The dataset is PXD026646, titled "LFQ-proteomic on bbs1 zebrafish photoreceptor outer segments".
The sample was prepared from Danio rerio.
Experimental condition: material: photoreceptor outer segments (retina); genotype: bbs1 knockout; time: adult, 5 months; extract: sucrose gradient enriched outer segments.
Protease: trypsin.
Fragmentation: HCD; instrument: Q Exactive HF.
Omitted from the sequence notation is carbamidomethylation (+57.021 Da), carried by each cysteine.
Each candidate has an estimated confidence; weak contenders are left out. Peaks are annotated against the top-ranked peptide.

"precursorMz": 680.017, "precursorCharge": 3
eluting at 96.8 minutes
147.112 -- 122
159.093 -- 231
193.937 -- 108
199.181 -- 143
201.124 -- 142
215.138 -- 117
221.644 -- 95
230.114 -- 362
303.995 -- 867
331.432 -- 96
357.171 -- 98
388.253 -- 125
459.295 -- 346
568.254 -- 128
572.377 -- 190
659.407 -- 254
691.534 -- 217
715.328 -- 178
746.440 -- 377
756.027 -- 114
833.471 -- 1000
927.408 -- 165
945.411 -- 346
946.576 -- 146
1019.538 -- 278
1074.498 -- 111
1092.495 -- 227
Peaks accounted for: 147.112 = y1, 201.124 = LS internal, 230.114 = b2, 388.253 = y3, 459.295 = y4, 572.377 = y5, 659.407 = y6, 715.328 = b6, 746.440 = y7, 833.471 = y8, 927.408 = b8-H2O, 945.411 = b8, 1092.495 = b9
Peptide candidates:
* TQLDQETEFLSSSIAQLK (prob. 0.99)
Calculated monoisotopic mass: 2037.0266 Da
Source protein: Prefoldin subunit 5 (pfdn5, A9JT16)
Position in protein: 18-35
Organism: Danio rerio
Observed mass: 2037.029 Da
Residues the ladder does not order: T1-Q2, L3-E6, T7-E8, Q16-L17